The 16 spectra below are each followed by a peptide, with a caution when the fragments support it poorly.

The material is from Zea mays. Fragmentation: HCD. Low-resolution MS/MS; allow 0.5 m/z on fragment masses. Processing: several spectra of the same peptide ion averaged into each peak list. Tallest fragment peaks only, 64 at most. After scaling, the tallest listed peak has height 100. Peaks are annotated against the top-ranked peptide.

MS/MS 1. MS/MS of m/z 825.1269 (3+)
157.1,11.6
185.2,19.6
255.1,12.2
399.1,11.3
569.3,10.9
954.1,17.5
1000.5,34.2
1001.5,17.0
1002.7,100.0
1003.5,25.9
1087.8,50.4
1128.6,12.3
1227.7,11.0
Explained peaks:
ion	m/z
b6	569.3
y10	1000.5
y10 isotope	1001.5
y19++	1002.7
y21++	1087.8
y11	1128.6
y12	1227.7
Best match: DALAVVAEVLHQVKPEEITGVAGK (strong, 90%)
Mods: none

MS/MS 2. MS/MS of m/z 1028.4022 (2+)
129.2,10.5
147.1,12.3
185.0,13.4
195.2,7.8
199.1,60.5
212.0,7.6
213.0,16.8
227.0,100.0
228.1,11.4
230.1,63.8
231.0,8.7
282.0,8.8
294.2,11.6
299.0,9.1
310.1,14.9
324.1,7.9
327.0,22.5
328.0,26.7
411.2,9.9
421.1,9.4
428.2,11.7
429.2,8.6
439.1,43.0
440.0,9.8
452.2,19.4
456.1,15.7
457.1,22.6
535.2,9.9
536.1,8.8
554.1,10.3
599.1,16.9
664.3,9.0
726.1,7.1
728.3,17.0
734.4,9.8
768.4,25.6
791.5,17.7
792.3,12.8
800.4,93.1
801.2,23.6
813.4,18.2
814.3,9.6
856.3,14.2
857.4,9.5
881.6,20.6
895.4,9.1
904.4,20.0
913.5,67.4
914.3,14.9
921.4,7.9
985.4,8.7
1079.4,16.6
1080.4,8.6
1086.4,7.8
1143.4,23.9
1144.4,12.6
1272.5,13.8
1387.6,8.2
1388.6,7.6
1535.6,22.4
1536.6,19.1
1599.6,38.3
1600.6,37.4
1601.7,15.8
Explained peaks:
ion	m/z
y1	147.1
b2-H2O	213.0
y2	294.2
b3-H2O	310.1
b3	328.0
b4-H2O	439.1
y4	452.2
b4	457.1
b5	554.1
y5	599.1
y6	728.3
y14++	800.4
y7	856.3
y7 isotope	857.4
y16-H2O++	904.4
y16++	913.5
y8	985.4
y9	1086.4
y10	1143.4
y10 isotope	1144.4
y11	1272.5
y12	1387.6
y12 isotope	1388.6
y14	1599.6
y14 isotope	1600.6
Best match: DN[+0.9840]PEPDDEGTEQEM[+15.9949]GTFK (very strong, 99%)
Mods: deamidation on N2 and oxidation on M14

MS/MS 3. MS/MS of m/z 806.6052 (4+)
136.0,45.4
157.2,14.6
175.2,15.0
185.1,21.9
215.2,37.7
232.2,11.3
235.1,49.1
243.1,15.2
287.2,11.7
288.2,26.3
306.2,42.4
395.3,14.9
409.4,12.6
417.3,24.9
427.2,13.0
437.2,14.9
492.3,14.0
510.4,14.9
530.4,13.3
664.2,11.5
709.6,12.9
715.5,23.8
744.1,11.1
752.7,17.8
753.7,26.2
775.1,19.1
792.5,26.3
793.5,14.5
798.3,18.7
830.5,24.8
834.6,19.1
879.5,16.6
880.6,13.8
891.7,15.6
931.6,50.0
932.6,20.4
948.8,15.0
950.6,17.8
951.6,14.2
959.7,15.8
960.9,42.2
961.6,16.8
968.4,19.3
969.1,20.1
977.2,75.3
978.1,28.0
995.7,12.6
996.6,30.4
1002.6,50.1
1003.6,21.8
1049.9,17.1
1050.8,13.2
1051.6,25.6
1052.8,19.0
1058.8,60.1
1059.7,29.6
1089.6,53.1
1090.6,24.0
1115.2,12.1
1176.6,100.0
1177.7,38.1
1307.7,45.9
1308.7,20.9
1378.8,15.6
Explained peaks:
ion	m/z
imm Y	136.0
y1-H2O	157.2
y1	175.2
a2	215.2
y2	232.2
b2	243.1
y3	395.3
b4-H2O	427.2
y6	792.5
y6 isotope	793.5
y14++	834.6
y7	879.5
y15++	891.7
y16++	948.8
y8	950.6
y25+++	960.9
b17++	961.6
y17++	977.2
y9	1051.6
y9 isotope	1052.8
y18++	1058.8
y19++	1115.2
Best match: ELTTTYDGNLYGNNYSDNHTASPYHYGR (very strong, 99%)
Mods: none

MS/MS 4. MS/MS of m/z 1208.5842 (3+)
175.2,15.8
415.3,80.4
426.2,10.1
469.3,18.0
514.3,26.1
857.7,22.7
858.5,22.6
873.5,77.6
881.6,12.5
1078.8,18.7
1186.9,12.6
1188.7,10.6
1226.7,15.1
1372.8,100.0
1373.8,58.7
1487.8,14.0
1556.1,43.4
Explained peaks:
ion	m/z
b4	415.3
b5	514.3
y16++	857.7
y8	873.5
y11	1188.7
y13	1372.8
y13 isotope	1373.8
y14	1487.8
y29++	1556.1
Best match: DLDAVGENGEEIENPLTLLNDPSSVEPLGNC[+57.0215]GKK (weak, 60%) or something else (weak, 40%)

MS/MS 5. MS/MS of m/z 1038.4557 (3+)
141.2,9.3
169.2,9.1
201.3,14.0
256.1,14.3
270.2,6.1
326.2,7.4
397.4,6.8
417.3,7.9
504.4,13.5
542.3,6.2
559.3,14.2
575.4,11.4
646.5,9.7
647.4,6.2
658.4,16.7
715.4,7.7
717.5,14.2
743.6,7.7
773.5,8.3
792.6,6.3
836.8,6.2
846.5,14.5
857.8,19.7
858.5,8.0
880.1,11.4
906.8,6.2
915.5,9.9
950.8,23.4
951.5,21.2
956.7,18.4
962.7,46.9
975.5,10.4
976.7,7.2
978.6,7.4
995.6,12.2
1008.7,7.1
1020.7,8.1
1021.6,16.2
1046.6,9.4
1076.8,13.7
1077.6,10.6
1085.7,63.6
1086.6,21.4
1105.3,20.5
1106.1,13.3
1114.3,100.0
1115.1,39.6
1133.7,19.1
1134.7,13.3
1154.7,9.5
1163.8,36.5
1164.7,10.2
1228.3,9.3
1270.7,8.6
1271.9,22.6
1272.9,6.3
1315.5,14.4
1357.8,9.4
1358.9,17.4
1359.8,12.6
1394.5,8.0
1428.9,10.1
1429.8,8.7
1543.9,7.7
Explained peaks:
ion	m/z
a2	201.3
b3	326.2
b4	397.4
y4	417.3
y5	504.4
y6	575.4
y7	646.5
b7	658.4
y8	717.5
y24+++	743.6
y17++	836.8
y9	846.5
a9	858.5
y20++	951.5
y31+++	962.7
y10	975.5
y10 isotope	976.7
y11	1046.6
y23++	1085.7
y24++	1114.3
y12	1133.7
y25++	1163.8
y13	1270.7
y28++	1315.5
y14	1357.8
y15	1428.9
y15 isotope	1429.8
y16	1543.9
Best match: DLPASSSEVGPGDAASQ[+0.9840]DASHSAEEAAASANGR (very strong, 99%)
Mods: deamidation on Q17

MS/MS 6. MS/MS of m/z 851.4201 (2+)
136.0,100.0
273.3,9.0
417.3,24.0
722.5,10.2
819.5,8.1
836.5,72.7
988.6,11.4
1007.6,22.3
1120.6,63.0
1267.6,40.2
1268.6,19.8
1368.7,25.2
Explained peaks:
ion	m/z
imm Y	136.0
b4-H2O	417.3
y8-NH3	819.5
y8	836.5
y10-H2O	988.6
y11	1120.6
y12	1267.6
y12 isotope	1268.6
y13	1368.7
Best match: AVYTFNGIDTDGTVTK (strong, 90%)
Mods: none

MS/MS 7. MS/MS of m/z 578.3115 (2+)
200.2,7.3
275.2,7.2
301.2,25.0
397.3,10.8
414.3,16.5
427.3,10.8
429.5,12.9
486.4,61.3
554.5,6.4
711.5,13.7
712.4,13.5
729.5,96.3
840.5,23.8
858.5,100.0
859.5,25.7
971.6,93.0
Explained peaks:
ion	m/z
y2-H2O	200.2
y3-H2O	301.2
b4	427.3
y8++	486.4
y6-H2O	711.5
y6	729.5
y7-H2O	840.5
y7	858.5
y7 isotope	859.5
y8	971.6
Best match: ALLEWHSTAK (strong, 90%)
Mods: none

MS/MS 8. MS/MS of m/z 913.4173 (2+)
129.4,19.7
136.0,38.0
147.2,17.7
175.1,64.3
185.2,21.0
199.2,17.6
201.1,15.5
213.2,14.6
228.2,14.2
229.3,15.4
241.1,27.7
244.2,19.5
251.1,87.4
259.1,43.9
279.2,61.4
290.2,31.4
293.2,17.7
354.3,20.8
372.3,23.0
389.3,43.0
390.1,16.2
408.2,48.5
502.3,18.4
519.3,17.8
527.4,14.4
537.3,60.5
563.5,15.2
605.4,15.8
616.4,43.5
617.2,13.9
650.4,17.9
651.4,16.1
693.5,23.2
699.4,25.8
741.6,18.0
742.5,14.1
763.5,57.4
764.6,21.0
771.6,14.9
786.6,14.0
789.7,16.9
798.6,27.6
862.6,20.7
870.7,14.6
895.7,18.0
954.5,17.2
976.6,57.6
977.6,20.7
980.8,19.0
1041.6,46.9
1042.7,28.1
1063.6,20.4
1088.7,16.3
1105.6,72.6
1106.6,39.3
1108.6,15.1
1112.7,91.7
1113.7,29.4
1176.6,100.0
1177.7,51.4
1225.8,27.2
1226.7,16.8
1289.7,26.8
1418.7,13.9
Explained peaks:
ion	m/z
imm Y	136.0
y1	175.1
a2	251.1
b2	279.2
y2	290.2
y3-NH3	372.3
y3	389.3
b3	408.2
y4	502.3
b4-H2O	519.3
b4	537.3
y5	616.4
y5 isotope	617.2
b5	650.4
y6	763.5
y6 isotope	764.6
y7	862.6
y8	976.6
y8 isotope	977.6
b9	1063.6
y9	1105.6
y9 isotope	1106.6
y10	1176.6
y10 isotope	1177.7
y11	1289.7
y12	1418.7
Best match: DYEELAENVM[+15.9949]NIVDR (very strong, 99%)
Mods: oxidation on M10

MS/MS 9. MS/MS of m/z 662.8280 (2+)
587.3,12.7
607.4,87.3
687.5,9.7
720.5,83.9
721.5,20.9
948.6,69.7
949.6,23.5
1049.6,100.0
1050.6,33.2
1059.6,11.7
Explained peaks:
ion	m/z
b6-H2O	587.3
y5	607.4
y6	720.5
y6 isotope	721.5
y8	948.6
y8 isotope	949.6
y9	1049.6
y9 isotope	1050.6
Best match: AGM[+15.9949]TDLLMLTDK (strong, 90%)
Mods: oxidation on M3

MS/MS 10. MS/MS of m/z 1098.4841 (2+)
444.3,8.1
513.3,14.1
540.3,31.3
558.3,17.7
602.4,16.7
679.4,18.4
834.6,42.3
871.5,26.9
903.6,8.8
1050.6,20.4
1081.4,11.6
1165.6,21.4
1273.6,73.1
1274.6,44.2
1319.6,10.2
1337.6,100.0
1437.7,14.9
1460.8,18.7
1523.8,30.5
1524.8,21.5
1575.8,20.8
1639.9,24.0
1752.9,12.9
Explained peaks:
ion	m/z
b6-H2O	540.3
b6	558.3
y9	1050.6
y10	1165.6
y12-H2O	1319.6
y12	1337.6
y14	1523.8
y14 isotope	1524.8
b16	1575.8
Best match: ATGSQLDSVGDDDQEGM[+15.9949]VLDK (strong, 90%)
Mods: oxidation on M17

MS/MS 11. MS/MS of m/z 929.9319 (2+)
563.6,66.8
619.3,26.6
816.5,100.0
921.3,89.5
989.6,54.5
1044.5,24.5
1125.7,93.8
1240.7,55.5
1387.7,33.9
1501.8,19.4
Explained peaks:
ion	m/z
y10++	563.6
b5	619.3
y7	816.5
parent-H2O++	921.3
y10	1125.7
y11	1240.7
y12	1387.7
y13	1501.8
Best match: DIENFDHGDLTEIGQR (strong, 90%)
Mods: none

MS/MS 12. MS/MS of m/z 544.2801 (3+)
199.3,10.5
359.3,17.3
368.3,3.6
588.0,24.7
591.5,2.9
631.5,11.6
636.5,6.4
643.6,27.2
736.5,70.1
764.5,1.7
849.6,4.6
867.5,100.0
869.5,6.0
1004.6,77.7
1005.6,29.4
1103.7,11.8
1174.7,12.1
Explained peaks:
ion	m/z
y3	359.3
y10++	588.0
y11-H2O++	643.6
y6	736.5
b7	764.5
y7-H2O	849.6
y7	867.5
y8	1004.6
y8 isotope	1005.6
y9	1103.7
y10	1174.7
Best match: DIVEAVHMTFEALR (strong, 90%)
Mods: none

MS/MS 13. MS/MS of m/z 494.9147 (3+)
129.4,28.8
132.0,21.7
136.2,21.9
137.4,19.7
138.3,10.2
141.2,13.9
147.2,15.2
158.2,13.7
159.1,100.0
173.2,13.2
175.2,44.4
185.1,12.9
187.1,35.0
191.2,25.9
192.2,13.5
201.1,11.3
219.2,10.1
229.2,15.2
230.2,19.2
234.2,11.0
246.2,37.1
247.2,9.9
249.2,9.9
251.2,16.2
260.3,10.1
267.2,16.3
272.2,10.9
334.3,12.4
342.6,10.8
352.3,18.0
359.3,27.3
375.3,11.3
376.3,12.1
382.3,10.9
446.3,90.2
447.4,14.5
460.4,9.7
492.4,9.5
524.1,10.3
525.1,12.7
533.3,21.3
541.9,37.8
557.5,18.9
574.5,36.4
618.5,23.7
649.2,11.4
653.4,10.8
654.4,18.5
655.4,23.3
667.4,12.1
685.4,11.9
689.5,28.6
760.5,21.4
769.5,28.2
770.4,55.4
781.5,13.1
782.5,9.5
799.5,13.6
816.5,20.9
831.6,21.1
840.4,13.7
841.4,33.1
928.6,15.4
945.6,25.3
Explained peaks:
ion	m/z
y1-NH3	158.2
a2	159.1
y1	175.2
b2	187.1
y2-NH3	229.2
y2	246.2
a3	260.3
b6++	334.3
y3	359.3
y4	446.3
y4 isotope	447.4
y9++	541.9
y5	574.5
y11++	649.2
b6	667.4
y6-NH3	685.4
b7	781.5
y7	816.5
y8-NH3	928.6
y8	945.6
Best match: DATLHENQQSLAR (very strong, 99%)
Mods: none

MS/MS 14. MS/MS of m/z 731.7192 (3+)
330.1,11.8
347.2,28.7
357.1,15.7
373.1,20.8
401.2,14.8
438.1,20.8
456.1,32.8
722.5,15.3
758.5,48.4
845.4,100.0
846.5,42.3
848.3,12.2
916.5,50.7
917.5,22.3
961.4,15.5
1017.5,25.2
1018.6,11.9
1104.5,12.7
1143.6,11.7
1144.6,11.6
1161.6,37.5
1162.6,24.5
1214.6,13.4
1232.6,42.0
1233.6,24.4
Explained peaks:
ion	m/z
b4	373.1
y5-H2O	401.2
b5-H2O	456.1
y8	758.5
y9	845.4
y9 isotope	846.5
b9	848.3
y10	916.5
y10 isotope	917.5
b10	961.4
y11	1017.5
y11 isotope	1018.6
y12	1104.5
y13	1161.6
y13 isotope	1162.6
y14-H2O	1214.6
y14	1232.6
y14 isotope	1233.6
Best match: ADVSTIGM[+15.9949]GIAGSTASIILGGGTK (strong, 90%)
Mods: oxidation on M8

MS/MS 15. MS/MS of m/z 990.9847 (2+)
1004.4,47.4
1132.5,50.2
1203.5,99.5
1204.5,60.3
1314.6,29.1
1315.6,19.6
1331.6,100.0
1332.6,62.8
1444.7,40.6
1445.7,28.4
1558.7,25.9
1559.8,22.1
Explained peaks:
ion	m/z
y8	1004.4
y9	1132.5
y10	1203.5
y10 isotope	1204.5
y11-NH3	1314.6
y11-NH3 isotope	1315.6
y11	1331.6
y11 isotope	1332.6
y12	1444.7
y12 isotope	1445.7
y13	1558.7
y13 isotope	1559.8
Best match: EPPVNIQAQNQESLEER (strong, 90%)
Mods: none

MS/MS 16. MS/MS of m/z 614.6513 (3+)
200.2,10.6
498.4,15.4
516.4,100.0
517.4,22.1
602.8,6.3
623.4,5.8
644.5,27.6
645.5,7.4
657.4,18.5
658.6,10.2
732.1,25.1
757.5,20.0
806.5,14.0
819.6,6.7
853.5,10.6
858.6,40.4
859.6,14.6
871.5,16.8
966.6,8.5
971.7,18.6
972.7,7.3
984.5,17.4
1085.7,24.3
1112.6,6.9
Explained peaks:
ion	m/z
y5-H2O	498.4
y5	516.4
y5 isotope	517.4
y11-H2O++	602.8
y6	644.5
y6 isotope	645.5
y13-H2O++	732.1
y7	757.5
b7-H2O	853.5
y8	858.6
y8 isotope	859.6
b7	871.5
b8-H2O	966.6
y9	971.7
y9 isotope	972.7
b8	984.5
y10	1085.7
Best match: DVFEEHNITLKPQGSK (strong, 90%)
Mods: none